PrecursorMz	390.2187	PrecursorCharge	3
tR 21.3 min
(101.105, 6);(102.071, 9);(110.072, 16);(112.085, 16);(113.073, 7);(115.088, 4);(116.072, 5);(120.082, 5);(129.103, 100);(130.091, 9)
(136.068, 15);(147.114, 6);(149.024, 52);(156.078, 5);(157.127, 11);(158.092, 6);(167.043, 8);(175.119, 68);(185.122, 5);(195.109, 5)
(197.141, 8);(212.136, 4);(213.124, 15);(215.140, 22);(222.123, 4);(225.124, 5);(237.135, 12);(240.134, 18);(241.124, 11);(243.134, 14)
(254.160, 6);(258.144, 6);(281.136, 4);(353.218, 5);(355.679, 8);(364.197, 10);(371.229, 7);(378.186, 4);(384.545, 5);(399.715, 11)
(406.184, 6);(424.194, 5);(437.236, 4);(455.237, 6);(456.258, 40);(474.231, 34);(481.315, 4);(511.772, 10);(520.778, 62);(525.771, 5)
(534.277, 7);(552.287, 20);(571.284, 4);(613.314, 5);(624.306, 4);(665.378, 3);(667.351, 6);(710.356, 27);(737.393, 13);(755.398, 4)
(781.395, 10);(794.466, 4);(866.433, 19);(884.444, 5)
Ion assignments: {"y1 +R": 175.119, "y4 +PSD": 474.231, "y6++ +PR": 364.197, "y7++ +A": 399.715, "y8++ +L": 456.258, "y9++ +E": 520.778, "b2 +KE": 258.144, "b3 +L": 371.229, "y1-NH3": 158.092, "y6-NH3": 710.356, "y6-NH3++": 355.679, "y7-NH3": 781.395, "y9-H2O++": 511.772, "b2-H2O": 240.134, "b3-H2O": 353.218, "b4-NH3++": 213.124, "p-NH3+++": 384.545, "internal EL-CO": 215.140, "internal EL-H2O": 225.124, "internal EL": 243.134, "internal PR": 254.160}
Proposed peptide: KELAPRPSDR (99%)
Mods: none; Formula: C49H85N17O16; Precursor mass error: -1.5 ppm; Share of listed intensity explained: 46%; Bond coverage: 6 of 9

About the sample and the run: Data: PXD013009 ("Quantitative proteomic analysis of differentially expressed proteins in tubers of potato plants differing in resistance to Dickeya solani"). Sample origin: Solanum tuberosum. Lyophilized tuber tissue solubilized in ammonium bicarbonate/SDS, acetone precipitated, Lys-C and trypsin digested; nanoACQUITY BEH C18 nano-LC (5-35% acetonitrile, 180 min) coupled to Q Exactive, data-dependent MS/MS. Conditions of this sample: material: tuber tissue. enzyme=trypsin. The data come from Q Exactive.